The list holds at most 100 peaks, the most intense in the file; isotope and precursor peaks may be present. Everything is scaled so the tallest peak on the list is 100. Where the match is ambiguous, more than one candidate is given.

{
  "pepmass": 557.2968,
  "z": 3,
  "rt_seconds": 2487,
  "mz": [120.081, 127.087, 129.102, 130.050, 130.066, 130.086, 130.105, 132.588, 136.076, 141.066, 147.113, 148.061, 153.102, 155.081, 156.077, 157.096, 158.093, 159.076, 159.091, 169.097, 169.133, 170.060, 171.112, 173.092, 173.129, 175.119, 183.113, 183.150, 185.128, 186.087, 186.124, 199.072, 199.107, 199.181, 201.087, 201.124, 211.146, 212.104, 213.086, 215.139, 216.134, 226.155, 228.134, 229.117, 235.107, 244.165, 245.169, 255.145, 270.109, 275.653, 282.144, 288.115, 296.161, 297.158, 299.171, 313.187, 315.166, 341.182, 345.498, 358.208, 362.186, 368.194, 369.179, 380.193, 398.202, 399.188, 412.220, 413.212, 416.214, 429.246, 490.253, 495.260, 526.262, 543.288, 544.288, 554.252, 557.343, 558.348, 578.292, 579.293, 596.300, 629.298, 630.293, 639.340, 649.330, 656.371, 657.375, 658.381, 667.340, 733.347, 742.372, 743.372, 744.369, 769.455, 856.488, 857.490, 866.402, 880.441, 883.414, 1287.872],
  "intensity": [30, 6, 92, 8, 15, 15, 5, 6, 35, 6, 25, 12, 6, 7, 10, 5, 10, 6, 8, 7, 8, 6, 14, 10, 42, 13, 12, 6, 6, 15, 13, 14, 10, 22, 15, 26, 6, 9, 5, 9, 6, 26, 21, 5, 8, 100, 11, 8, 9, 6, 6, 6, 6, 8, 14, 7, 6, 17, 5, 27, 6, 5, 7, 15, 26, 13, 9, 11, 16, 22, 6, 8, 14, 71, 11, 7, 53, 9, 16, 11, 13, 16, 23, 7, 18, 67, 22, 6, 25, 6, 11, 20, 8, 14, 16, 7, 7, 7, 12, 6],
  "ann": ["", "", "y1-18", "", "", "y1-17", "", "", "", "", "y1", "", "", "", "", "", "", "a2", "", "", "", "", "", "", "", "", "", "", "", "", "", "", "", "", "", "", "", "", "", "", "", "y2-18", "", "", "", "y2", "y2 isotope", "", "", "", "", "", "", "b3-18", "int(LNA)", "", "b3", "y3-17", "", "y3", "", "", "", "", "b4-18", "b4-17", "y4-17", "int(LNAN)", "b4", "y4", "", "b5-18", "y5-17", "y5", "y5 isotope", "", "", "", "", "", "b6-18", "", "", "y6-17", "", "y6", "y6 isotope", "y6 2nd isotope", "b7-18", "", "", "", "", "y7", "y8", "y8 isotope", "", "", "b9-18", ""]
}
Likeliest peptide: EGKTPTAESLLNANPK (prob. 0.99)
Formula: C71H120N20O26
Monoisotopic mass: 1668.8683 Da
Precursor error: +0.2 ppm
Intensity explained: 48%
Bond coverage: 10 of 15
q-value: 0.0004
Order not fixed by the main ion series: E1-K3, P5-E8

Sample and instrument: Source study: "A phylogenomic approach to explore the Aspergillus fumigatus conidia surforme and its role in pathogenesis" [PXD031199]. Recorded for this sample: material: conidial surface peptides (trypsin shaving); medium: potato dextrose agar. enzyme=trypsin. The data come from Q Exactive HF.